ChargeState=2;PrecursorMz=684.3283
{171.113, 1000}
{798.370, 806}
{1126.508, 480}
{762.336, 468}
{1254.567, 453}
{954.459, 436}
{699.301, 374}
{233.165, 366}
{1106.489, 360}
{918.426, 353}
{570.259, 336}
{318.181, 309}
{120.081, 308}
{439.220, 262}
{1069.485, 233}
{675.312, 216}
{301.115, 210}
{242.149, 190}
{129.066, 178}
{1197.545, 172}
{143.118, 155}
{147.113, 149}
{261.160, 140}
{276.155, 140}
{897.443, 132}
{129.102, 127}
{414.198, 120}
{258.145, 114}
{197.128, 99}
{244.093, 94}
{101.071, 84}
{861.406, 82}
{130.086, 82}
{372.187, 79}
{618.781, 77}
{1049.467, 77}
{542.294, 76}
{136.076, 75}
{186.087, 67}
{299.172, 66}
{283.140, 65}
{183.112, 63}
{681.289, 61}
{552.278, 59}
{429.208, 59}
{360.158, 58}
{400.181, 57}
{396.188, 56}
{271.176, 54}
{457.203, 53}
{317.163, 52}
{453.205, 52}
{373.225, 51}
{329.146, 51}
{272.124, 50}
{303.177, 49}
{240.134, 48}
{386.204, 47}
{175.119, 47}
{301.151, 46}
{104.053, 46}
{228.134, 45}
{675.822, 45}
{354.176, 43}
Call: LGAGDGVVEMYEK
P(correct): 99%
Mods: none
Elemental formula: C59H94N14O21S
Calculated monoisotopic mass: 1366.6439 Da
Error: -1.3 ppm
Backbone bonds with an ion: 12 of 12
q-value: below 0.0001
Assigned peaks:
- 101.071: internal-GA-CO
- 104.053: immonium M
- 129.066: internal-GA
- 129.102: y1-H2O
- 130.086: y1-NH3
- 136.076: immonium Y
- 143.118: a2
- 147.113: y1
- 171.113: b2
- 186.087: internal-GAG
- 242.149: b3
- 244.093: internal-AGD
- 258.145: y2-H2O
- 271.176: a4
- 272.124: internal-DGV
- 276.155: y2
- 299.172: b4
- 301.115: internal-GAGD
- 329.146: internal-GDGV
- 360.158: internal-VEM
- 386.204: a5
- 396.188: b5-H2O
- 414.198: b5
- 439.220: y3
- 453.205: b6-H2O
- 552.278: b7-H2O
- 570.259: y4
- 618.781: y12-H2O²⁺
- 675.822: prec-NH3²⁺
- 681.289: y5-H2O
- 699.301: y5
- 798.370: y6
- 897.443: y7
- 954.459: y8
- 1069.485: y9
- 1126.508: y10
- 1197.545: y11
- 1254.567: y12

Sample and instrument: In terms of species, the sample is from Paracoccus denitrificans SD1. The sample: material: cells. The proteins had been digested by trypsin. Instrument: Orbitrap Exploris 480, HCD.